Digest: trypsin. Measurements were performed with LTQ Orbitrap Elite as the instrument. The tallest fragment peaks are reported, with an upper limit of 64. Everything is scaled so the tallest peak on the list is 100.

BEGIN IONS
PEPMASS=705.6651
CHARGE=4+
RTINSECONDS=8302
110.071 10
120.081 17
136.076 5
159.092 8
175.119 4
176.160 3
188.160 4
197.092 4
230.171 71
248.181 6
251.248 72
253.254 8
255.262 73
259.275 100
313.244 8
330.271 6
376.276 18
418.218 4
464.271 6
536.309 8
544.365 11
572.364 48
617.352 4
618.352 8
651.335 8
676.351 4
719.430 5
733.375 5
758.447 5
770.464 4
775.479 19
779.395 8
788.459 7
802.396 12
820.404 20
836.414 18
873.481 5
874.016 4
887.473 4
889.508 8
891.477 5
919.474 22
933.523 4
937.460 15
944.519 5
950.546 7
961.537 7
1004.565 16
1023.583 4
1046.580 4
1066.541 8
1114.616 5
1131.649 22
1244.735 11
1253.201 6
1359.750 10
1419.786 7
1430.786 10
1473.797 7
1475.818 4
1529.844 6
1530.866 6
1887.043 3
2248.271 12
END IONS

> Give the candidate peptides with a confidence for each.
[Acetyl]-TAK[TMT6plex]PTYK[TMT6plex]VADIGLADWGRK[TMT6plex]
Estimated confidence: almost certain

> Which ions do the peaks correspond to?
{"230.171": "tag ion", "572.364": "b3", "1131.649": "y8", "775.479": "y4", "376.276": "y1", "2248.271": "y16", "1244.735": "y9", "544.365": "a3", "1359.750": "y10", "1430.786": "y11", "159.092": "immonium W", "788.459": "b10 2+", "961.537": "y6", "1529.844": "y12", "873.481": "y5-NH3", "719.430": "int. K[TMT6plex]PTY", "136.076": "immonium Y", "758.447": "y4-NH3", "1114.616": "y8-NH3", "944.519": "y6-NH3", "933.523": "b6", "770.464": "b5", "197.092": "b2-H2O"}

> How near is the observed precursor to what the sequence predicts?
m/z (calc) = 705.6651; error = 0.0 ppm.